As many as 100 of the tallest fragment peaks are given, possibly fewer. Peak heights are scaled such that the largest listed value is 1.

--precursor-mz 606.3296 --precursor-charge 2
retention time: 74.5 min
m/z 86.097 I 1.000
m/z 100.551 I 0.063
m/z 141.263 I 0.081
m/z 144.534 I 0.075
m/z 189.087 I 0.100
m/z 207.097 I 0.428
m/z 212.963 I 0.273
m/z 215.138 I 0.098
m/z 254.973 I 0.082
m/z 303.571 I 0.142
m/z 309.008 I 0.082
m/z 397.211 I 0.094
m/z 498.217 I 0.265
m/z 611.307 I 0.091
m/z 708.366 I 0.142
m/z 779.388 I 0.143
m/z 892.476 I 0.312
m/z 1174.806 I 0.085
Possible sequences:
1) IPADVDPLAITS: good, 90%
Monoisotopic mass: 1210.6445 Da | Mass error: +0.1 ppm | Explained intensity: 64% | Bond coverage: 5 of 11 | Species: Bos taurus | Precursor neutral mass: 1210.645 Da | Order taken from the database: I1-D4, V5-D6, L8-A9, T11-S12
Fragment matches: 86.10 [immonium L/I], 207.10 [y(2)], 892.48 [b(9)], 708.37 [b(7)], 189.09 [y(2)-H2O], 215.14 [int IT], 397.21 [b(4)], 611.31 [b(6)]

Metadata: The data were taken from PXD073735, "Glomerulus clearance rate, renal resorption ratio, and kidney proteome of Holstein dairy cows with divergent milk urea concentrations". Organism(s): Bos taurus. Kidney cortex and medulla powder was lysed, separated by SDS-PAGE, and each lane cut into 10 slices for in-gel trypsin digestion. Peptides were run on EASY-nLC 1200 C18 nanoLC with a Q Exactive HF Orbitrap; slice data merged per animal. The sample was digested using trypsin. Spectra from Q Exactive HF.